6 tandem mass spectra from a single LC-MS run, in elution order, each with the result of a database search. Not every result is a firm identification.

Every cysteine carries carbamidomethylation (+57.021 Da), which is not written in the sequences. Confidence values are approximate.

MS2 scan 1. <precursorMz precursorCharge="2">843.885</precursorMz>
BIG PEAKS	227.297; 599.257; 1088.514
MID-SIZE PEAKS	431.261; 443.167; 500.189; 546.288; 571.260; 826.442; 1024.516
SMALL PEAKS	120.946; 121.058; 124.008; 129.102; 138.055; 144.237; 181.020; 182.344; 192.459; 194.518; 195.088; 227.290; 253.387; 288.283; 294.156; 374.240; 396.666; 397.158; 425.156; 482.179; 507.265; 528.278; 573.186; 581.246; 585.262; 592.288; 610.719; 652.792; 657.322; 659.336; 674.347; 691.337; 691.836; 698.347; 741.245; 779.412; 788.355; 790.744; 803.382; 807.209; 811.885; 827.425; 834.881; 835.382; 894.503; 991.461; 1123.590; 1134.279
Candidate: DW(+3.99)HGVPGQVDAAM(+15.99)AGR, probability 40%
Peak annotations:
| m/z | ion |
|---|---|
| 294.16 | int HGV |
| 425.16 | b3-H2O |
| 443.17 | b3 |
| 482.18 | b4-H2O |
| 500.19 | b4 |
| 571.26 | a5 |
| 581.25 | b5-H2O |
| 592.29 | y6 |
| 599.26 | b5 |
| 659.34 | y14-CH4SO²⁺ |
| 691.34 | y14²⁺ |
| 811.89 | prec-CH4SO²⁺ |
| 834.88 | prec-H2O²⁺ |
| 835.38 | prec-H2O²⁺ 13C |
| 991.46 | y10 |
| 1024.52 | y11-CH4SO |
| 1088.51 | y11 |
| 1123.59 | y12-CH4SO |

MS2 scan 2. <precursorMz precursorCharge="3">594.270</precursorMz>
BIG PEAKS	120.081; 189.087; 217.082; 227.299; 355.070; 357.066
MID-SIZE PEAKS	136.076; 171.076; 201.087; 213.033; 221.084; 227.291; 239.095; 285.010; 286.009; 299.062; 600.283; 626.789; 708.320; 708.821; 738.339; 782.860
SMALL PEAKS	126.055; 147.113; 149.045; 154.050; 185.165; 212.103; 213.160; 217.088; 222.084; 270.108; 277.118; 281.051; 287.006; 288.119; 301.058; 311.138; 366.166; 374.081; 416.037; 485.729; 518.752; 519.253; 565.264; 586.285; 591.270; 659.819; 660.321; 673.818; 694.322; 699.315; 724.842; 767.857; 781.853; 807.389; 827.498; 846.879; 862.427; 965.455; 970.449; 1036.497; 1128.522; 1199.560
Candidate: SEASAFGASHHVAYFEA, probability 80%
Peak annotations:
| m/z | ion |
|---|---|
| 120.08 | imm(F) |
| 136.08 | imm(Y) |
| 189.09 | a2 |
| 201.09 | y2-H2O |
| 217.08 | b2 |
| 270.11 | b3-H2O |
| 288.12 | b3 |
| 366.17 | y3 |
| 591.27 | b12²⁺ |
| 626.79 | b13²⁺ |
| 699.32 | b14-H2O²⁺ |
| 708.32 | b14²⁺ |
| 708.82 | b14²⁺ 13C |
| 738.34 | y14-H2O²⁺ |
| 781.85 | b15²⁺ |
| 782.86 | y15²⁺ |

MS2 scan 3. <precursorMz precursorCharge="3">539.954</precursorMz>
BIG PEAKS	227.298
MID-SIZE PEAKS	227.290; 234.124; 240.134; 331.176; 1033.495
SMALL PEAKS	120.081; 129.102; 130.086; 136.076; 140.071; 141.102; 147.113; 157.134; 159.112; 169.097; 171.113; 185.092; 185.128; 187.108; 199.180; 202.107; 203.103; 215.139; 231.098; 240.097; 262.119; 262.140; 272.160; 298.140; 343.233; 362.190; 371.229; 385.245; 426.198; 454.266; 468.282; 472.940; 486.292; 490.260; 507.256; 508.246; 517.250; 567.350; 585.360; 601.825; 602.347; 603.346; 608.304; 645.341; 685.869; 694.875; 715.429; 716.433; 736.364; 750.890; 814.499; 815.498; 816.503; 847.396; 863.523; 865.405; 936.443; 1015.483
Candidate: VSALLTPAEQTGTW(+15.99)K, probability 75%
Peak annotations:
| m/z | ion |
|---|---|
| 129.10 | y1-H2O |
| 130.09 | y1-NH3 |
| 147.11 | y1 |
| 159.11 | a2 |
| 169.10 | b2-H2O |
| 187.11 | b2 |
| 240.13 | b3-H2O |
| 272.16 | int SAL |
| 298.14 | int PAE |
| 331.18 | y2-H2O |
| 343.23 | a4 |
| 371.23 | b4 |
| 385.25 | int SALL |
| 426.20 | int PAEQ |
| 507.26 | y4 |
| 508.25 | y9-H2O²⁺ |
| 517.25 | y9²⁺ |
| 567.35 | b6-H2O |
| 585.36 | b6 |
| 608.30 | y5 |
| 736.36 | y6 |
| 750.89 | y14-H2O²⁺ |
| 847.40 | y7-H2O |
| 865.41 | y7 |
| 936.44 | y8 |
| 1015.48 | y9-H2O |
| 1033.50 | y9 |

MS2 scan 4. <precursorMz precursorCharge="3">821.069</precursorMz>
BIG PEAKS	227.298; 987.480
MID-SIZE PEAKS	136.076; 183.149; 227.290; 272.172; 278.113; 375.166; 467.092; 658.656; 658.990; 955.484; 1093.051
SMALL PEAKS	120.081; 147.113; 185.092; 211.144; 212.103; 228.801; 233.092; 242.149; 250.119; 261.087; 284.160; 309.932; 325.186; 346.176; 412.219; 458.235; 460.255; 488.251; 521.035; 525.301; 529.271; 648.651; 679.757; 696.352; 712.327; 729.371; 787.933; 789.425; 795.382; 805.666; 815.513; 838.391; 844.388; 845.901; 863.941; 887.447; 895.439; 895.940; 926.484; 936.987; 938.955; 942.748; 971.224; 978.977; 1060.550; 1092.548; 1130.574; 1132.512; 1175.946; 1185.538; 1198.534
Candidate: YNPIPSVQLM(+15.99)GN(+0.98)GFHFLAGEPR, probability 90%; else YNPIPSVQ(+0.98)LM(+15.99)GNGFHFLAGEPR, probability 5%
These differ only in where the modification sits.
Mods: oxidation on M10 and deamidation on N12
Formula: C112H165N29O32S
Peak annotations, taking the likeliest candidate:
| m/z | ion |
|---|---|
| 120.08 | imm(F) |
| 136.08 | imm(Y) |
| 242.15 | int LAG |
| 250.12 | a2 |
| 261.09 | b2-NH3 |
| 272.17 | y2 |
| 278.11 | b2 |
| 284.16 | int PSV |
| 325.19 | int NPI |
| 375.17 | b3 |
| 412.22 | int PSVQ |
| 458.24 | y4 |
| 460.26 | a4 |
| 488.25 | b4 |
| 525.30 | int PSVQL |
| 529.27 | y5 |
| 696.35 | y19³⁺ |
| 789.43 | y7 |
| 845.90 | y15²⁺ |
| 895.44 | y16²⁺ |
| 895.94 | y16²⁺ 13C |
| 926.48 | y8 |
| 938.96 | y17²⁺ |
| 955.48 | y18-CH4SO²⁺ |
| 987.48 | y18²⁺ |
| 1060.55 | y20-CH4SO²⁺ |
| 1092.55 | y20²⁺ |
| 1093.05 | y20²⁺ 13C |
| 1130.57 | y10 |

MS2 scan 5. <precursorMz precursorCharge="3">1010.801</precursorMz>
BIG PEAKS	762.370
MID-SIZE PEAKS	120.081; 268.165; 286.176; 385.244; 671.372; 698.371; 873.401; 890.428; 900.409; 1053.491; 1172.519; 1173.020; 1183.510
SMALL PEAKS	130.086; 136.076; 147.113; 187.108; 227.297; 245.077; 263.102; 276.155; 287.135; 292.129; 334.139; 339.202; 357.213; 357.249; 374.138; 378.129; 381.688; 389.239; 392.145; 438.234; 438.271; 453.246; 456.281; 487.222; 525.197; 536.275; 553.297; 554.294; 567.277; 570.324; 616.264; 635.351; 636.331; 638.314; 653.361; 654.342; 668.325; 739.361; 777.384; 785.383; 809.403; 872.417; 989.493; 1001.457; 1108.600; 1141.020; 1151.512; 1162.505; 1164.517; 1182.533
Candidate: VSVVANTPSGP(+15.99)VEAFDFDEYQPEM(+15.99)LEK, probability 25%; else VSVVANTP(+15.99)SGPVEAFDFDEYQPEM(+15.99)LEK, probability 25%
These differ only in where the modification sits.
Peak annotations, taking the likeliest candidate:
| m/z | ion |
|---|---|
| 120.08 | imm(F) |
| 130.09 | y1-NH3 |
| 136.08 | imm(Y) |
| 147.11 | y1 |
| 187.11 | b2 |
| 245.08 | int DE |
| 263.10 | int FD |
| 268.17 | b3-H2O |
| 276.16 | y2 |
| 286.18 | b3 |
| 287.14 | int ANT |
| 292.13 | int YQ |
| 334.14 | int AFD |
| 357.21 | int SVVA |
| 357.25 | a4 |
| 374.14 | int PEM(+15.99) |
| 378.13 | int DFD |
| 381.69 | y6²⁺ |
| 385.24 | b4 |
| 389.24 | y3 |
| 392.15 | int FDE |
| 438.27 | b5-H2O |
| 456.28 | b5 |
| 487.22 | int PEM(+15.99)L |
| 525.20 | int FDFD |
| 536.28 | y4 |
| 553.30 | b6-NH3 |
| 570.32 | b6 |
| 616.26 | int PEM(+15.99)LE |
| 653.36 | b7-H2O |
| 654.34 | b7-NH3 |
| 671.37 | b7 |
| 698.37 | y6-CH4SO |
| 762.37 | y6 |
| 872.42 | y7-H2O |
| 873.40 | y7-NH3 |
| 890.43 | y7 |
| 989.49 | y8-CH4SO |
| 1053.49 | y8 |
| 1164.52 | y9-H2O |
| 1182.53 | y9 |

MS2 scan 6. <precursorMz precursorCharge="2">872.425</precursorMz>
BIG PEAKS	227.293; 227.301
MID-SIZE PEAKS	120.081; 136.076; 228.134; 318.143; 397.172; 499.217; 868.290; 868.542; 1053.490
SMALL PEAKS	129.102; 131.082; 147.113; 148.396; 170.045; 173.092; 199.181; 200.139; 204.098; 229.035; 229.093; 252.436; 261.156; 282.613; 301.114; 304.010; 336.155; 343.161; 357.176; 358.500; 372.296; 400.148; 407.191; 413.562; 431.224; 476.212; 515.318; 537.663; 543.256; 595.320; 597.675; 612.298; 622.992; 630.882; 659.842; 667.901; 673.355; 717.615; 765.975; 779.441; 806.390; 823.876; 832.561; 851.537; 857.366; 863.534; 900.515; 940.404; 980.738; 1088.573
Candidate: ATYATSDFTLLELNNA, probability 99%
Mods: none
Formula: C77H118N18O28
Peak annotations:
| m/z | ion |
|---|---|
| 120.08 | imm(F) |
| 136.08 | imm(Y) |
| 173.09 | b2 |
| 204.10 | y2 |
| 301.11 | y3-NH3 |
| 318.14 | y3 |
| 336.16 | b3 |
| 357.18 | int ELN |
| 407.19 | b4 |
| 431.22 | y4 |
| 673.36 | y6 |
| 857.37 | b8 |
| 940.40 | b9-H2O |
| 1053.49 | b10-H2O |

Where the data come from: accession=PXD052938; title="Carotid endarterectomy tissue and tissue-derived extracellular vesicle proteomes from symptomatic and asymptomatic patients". The material is from Homo sapiens. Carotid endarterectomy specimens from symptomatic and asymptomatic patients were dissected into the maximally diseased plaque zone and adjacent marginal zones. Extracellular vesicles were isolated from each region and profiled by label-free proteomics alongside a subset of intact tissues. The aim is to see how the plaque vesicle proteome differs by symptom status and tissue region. The sample was digested using trypsin. The mass spectrometer used was Orbitrap Exploris 480, with HCD as the fragmentation method.